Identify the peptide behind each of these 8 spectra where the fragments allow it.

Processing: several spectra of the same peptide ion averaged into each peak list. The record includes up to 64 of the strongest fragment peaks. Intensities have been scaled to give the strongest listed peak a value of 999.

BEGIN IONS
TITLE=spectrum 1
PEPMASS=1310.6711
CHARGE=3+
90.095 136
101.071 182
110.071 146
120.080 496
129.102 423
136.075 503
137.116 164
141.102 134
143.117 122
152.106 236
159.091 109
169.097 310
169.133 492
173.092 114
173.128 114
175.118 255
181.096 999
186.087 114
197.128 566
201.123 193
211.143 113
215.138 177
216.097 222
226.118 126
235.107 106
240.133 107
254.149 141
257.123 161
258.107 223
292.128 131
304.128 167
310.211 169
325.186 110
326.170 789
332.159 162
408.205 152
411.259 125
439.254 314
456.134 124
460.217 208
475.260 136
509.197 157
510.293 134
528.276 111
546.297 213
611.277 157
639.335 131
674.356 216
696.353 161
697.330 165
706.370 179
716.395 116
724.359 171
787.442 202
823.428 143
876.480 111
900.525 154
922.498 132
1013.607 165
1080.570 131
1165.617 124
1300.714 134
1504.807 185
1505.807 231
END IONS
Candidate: PVEIAEGLTAGQVGLPM[Oxidation]GM[Oxidation]SGIAPVLAGAHLEDLKEAQQ
Certainty: toss-up, 60%
Labelled peaks:
101.07  Q immonium
110.07  H immonium
169.13  a_2
197.13  b_2
257.12  y_2-H2O
258.11  y_2-NH3
310.21  int. PVL
326.17  b_3
411.26  a_4
439.25  b_4
510.29  b_5
528.28  y_9-H2O++
639.34  b_6
696.35  b_7
716.40  y_6

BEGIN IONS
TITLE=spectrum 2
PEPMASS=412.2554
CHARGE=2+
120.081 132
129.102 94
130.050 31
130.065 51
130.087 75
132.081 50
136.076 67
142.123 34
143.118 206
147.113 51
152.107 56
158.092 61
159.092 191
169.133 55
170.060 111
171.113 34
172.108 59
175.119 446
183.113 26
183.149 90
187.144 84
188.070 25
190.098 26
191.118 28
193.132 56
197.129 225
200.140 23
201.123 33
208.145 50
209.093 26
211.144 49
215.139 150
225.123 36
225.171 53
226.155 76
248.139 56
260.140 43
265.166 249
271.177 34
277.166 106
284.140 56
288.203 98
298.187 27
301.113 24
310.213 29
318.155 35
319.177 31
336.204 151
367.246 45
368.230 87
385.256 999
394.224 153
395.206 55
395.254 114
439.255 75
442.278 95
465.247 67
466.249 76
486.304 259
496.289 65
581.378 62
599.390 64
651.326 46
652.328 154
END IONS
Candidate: Q[Gln->pyro-Glu]LLTPLR
Certainty: near certain, 99%
Labelled peaks:
158.09  y_1-NH3
175.12  y_1
197.13  a_2
225.12  b_2
271.18  y_2-NH3
288.20  y_2
310.21  a_3
367.25  y_3-H2O
368.23  y_3-NH3
385.26  y_3
439.26  b_4
486.30  y_4
581.38  y_5-H2O
599.39  y_5

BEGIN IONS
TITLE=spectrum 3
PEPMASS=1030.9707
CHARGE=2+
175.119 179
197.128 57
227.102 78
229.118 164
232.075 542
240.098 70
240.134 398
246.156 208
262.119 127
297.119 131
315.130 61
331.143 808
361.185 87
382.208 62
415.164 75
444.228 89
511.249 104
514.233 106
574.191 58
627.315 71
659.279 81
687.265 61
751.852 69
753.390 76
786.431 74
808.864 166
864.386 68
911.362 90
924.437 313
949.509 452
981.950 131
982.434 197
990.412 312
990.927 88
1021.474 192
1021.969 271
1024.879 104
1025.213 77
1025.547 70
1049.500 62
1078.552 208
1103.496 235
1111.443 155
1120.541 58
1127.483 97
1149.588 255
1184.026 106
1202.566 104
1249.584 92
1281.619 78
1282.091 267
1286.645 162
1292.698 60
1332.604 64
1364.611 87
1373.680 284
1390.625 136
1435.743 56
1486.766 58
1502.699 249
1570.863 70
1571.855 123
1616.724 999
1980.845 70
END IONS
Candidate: PN[Deamidated]SN[Deamidated]C[Carbamidomethyl]ISHAEPVSSSFAVR
Certainty: near certain, 99%
Labelled peaks:
175.12  y_1
753.39  y_7
949.51  y_9
1021.97  precursor-H2O++
1078.55  y_10
1149.59  y_11
1286.65  y_12
1373.68  y_13
1486.77  y_14

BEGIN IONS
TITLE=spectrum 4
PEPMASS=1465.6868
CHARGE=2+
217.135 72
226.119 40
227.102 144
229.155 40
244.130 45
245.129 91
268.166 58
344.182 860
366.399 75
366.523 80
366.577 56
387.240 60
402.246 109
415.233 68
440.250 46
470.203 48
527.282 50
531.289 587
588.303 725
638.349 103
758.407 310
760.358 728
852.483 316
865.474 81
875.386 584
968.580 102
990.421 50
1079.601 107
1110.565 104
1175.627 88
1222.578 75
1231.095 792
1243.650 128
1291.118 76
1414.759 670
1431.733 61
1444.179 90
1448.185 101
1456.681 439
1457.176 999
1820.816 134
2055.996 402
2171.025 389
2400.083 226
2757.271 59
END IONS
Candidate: PWADAVISNRPFAGNTGSVDDNDEVQR
Certainty: very likely, 90%
Labelled peaks:
217.14  int. PF-CO
226.12  int. GSV-H2O
244.13  int. GSV
245.13  int. PF
402.25  y_3
470.20  b_4
531.29  y_4
760.36  y_6
875.39  y_7
990.42  y_8
1110.57  b_10
1222.58  y_23-NH3++
1231.10  y_23++
1456.68  precursor-H2O++
1457.18  precursor-NH3++
1820.82  y_17
2056.00  b_20
2171.03  b_21
2400.08  b_23

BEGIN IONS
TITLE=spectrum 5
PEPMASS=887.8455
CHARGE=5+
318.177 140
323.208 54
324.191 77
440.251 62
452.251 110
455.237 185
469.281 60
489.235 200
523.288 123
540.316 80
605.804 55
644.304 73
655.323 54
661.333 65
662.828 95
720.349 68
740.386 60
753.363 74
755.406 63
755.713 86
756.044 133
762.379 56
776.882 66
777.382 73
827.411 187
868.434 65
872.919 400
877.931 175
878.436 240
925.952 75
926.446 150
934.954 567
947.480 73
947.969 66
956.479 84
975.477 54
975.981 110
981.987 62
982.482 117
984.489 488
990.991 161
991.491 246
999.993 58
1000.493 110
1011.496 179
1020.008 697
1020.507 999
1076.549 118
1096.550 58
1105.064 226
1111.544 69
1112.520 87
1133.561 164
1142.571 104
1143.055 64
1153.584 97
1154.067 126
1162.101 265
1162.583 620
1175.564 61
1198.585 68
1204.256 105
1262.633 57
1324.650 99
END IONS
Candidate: QIVQAGGTASDTVIRDGGGQSLN[Deamidated]GLAVNTTLDNRGEQWVHGGGK
Certainty: very likely, 90%
Labelled peaks:
318.18  y_4
323.21  b_3-H2O
324.19  b_3-NH3
452.25  b_4-NH3
455.24  y_5
469.28  b_4
523.29  b_5-NH3
540.32  b_5
605.80  y_11++
662.83  y_12++
720.35  y_13++
740.39  y_7
755.41  b_8
776.88  y_14++
777.38  y_14++ isotope
827.41  y_15++
868.43  y_8
877.93  y_16++
878.44  y_16++ isotope
925.95  y_17-H2O++
926.45  y_17-NH3++
934.95  y_17++
947.48  b_20-H2O++
947.97  b_20-NH3++
956.48  b_20++
975.48  y_18-H2O++
975.98  y_18-NH3++
984.49  y_18++
990.99  b_21-H2O++
991.49  b_21-NH3++
999.99  b_21++
1000.49  b_21++ isotope
1020.01  y_19++
1020.51  y_19++ isotope
1076.55  y_20++
1096.55  y_21-NH3++
1105.06  y_21++
1111.54  b_12-H2O
1112.52  b_12-NH3
1133.56  b_24-H2O++
1142.57  b_24++
1143.06  b_24++ isotope
1153.58  y_22-H2O++
1154.07  y_22-NH3++
1162.58  y_22++
1262.63  y_24++
1324.65  y_12

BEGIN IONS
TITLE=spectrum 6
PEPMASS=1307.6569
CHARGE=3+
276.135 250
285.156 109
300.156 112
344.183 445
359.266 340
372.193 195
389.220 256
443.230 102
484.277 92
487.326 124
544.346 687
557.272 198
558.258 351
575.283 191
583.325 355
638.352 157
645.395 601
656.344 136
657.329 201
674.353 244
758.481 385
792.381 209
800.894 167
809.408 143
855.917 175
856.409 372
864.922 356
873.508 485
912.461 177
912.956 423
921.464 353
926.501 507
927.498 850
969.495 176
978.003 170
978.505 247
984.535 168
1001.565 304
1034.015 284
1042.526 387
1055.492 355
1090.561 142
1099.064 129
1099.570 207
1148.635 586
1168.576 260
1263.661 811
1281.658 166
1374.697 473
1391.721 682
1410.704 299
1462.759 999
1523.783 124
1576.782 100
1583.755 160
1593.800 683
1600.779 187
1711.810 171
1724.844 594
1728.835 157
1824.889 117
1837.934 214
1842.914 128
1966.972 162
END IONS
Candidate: QFLADVPAHTSFTNAQLLEIMMAQDFQDLTGQVIK
Certainty: near certain, 99%
Labelled peaks:
276.14  b_2
285.16  int. GQV
300.16  int. LAD
359.27  y_3
372.19  b_3-NH3
389.22  b_3
443.23  b_4-NH3
484.28  int. QLLE
487.33  y_4
544.35  y_5
557.27  b_5-H2O
558.26  b_5-NH3
575.28  b_5
645.40  y_6
656.34  b_6-H2O
657.33  b_6-NH3
674.35  b_6
758.48  y_7
792.38  b_15-NH3++
800.89  b_15++
855.92  b_16-H2O++
856.41  b_16-NH3++
864.92  b_16++
873.51  y_8
912.46  b_17-H2O++
912.96  b_17-NH3++
921.46  b_17++
969.50  b_18-NH3++
978.00  b_18++
978.51  b_18++ isotope
984.54  y_9-NH3
1001.57  y_9
1034.02  b_19-NH3++
1042.53  b_19++
1090.56  b_20-NH3++
1099.06  b_20++
1099.57  b_20++ isotope
1148.64  y_10
1263.66  y_11
1374.70  y_12-NH3
1391.72  y_12
1462.76  y_13
1576.78  y_14-NH3
1583.76  b_15-NH3
1593.80  y_14
1600.78  b_15
1711.81  b_16-NH3
1724.84  y_15
1728.84  b_16
1824.89  b_17-NH3
1837.93  y_16
1966.97  y_17

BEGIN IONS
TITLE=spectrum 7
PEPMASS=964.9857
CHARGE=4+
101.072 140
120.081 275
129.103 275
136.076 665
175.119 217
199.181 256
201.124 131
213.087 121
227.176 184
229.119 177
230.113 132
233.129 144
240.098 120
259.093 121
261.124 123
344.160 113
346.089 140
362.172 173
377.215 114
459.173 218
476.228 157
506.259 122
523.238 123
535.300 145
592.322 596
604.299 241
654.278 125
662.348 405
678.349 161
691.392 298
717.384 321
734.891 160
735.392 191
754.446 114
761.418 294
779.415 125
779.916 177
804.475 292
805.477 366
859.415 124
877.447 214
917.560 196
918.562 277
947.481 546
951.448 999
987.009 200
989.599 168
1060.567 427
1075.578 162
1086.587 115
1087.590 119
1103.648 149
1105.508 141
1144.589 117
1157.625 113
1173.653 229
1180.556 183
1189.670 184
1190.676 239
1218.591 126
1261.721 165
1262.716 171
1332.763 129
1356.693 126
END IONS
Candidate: PYTIEILQQALTFANEKN[Deamidated]PDLYLTQPSLMNMMK
Certainty: toss-up, 45%
Not ruled out: PYTIEILQQALTFAN[Deamidated]EKNPDLYLTQPSLMNMMK (toss-up, 40%)
Positional isomers that this scan does not fully resolve.
Labelled peaks under the best match:
101.07  Q immonium
120.08  F immonium
129.10  y_1-H2O
136.08  Y immonium
233.13  a_2
261.12  b_2
344.16  b_3-H2O
362.17  b_3
476.23  y_8++
506.26  int. YLTQ
523.24  y_4
604.30  b_5
654.28  y_5
717.38  b_6
951.45  y_8
1086.59  b_9
1087.59  b_9 isotope
1157.63  b_10
1180.56  y_10

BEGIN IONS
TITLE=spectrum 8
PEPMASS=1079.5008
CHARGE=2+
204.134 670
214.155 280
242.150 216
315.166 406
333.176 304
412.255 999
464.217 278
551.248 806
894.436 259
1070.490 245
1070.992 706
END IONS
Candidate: QLMGFGETRDEPFVSMEGK
Certainty: very likely, 90%
Labelled peaks:
204.13  y_2
214.16  a_2
242.15  b_2
315.17  y_3-H2O
333.18  y_3
464.22  y_4
551.25  y_5
894.44  y_8
1070.49  precursor-H2O++
1070.99  precursor-NH3++

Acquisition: Source species: Escherichia coli. Dissociation method: HCD.